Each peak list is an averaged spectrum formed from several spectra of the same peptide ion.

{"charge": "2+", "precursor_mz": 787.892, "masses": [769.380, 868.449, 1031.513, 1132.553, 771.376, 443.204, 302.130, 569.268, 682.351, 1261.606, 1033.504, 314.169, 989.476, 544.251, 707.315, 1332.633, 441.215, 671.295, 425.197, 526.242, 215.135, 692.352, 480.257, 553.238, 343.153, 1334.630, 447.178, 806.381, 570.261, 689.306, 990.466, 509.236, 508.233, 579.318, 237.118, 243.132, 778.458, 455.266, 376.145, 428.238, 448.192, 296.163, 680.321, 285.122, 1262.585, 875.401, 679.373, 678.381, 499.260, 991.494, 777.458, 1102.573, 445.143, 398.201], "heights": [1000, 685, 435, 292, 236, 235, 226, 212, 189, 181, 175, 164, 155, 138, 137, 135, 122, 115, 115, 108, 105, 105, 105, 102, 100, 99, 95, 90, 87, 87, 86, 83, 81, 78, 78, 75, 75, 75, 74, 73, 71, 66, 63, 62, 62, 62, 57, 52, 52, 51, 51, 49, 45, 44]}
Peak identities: 441.215 [y(3) +MYK], 569.268 [y(4) +Q], 682.351 [y(5) +L], 769.380 [y(6) +S], 868.449 [y(7) +V], 1031.513 [y(8) +Y], 1132.553 [y(9) +T], 1261.606 [y(10) +E], 1332.633 [y(11) +A], 243.132 [b(2) +EL], 314.169 [b(3) +A], 443.204 [b(4) +E], 544.251 [b(5) +T], 707.315 [b(6) +Y], 806.381 [b(7) +V], 425.197 [b(4)-18], 526.242 [b(5)-18], 689.306 [b(6)-18], 875.401 [b(8)-18], 215.135 [a(2)], 302.130 [internal AET], 428.238 [internal VSLQ]
Best match: ELAETYVSLQMYK
Confidence: 99%
PTMs: none | Formula: C71H111N15O23S | Matched intensity: 64% | Order not shown by the fragments: E1-L2, M11-K13

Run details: The sample was sourced from Zea mays. Precursor fragmentation: CID.